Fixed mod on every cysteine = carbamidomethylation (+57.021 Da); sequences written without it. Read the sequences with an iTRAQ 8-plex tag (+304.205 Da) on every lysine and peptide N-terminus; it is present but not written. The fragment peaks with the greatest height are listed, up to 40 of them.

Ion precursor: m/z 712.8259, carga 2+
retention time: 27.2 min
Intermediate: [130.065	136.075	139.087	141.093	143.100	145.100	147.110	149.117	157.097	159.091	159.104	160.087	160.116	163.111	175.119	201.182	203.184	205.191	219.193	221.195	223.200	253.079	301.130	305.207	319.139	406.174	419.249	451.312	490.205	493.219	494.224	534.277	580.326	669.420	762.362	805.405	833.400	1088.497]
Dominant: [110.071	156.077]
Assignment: NDNNAWSYH
How sure: 99%
Elemental formula: C55[13C]7H85N18[15N]O20 | Calculated monoisotopic mass: 1423.6423 Da | Matched intensity: 46% | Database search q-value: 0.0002 | Protein: VCBS repeat-containing protein (C7M84_000902, A0A423TV81) | Residues: 112-120 | Organism: Penaeus vannamei | Precursor neutral mass: 1423.637 Da
Peak annotations:
y_1 156.08
H immonium 110.07
b_5 833.40
Y immonium 136.08
y_2 319.14
W immonium 159.09
b_4 762.36
b_2 534.28
y_3 406.17
b_1 419.25
y_2-18 301.13
a_5 805.41
b_7-18 1088.50

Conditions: This one is from Penaeus vannamei. Recorded for this sample: material: hepatopancreas; treatment: white spot syndrome virus infection; time: 12 h post infection. The peptides come from proteins digested with trypsin. The instrument was Q Exactive HF.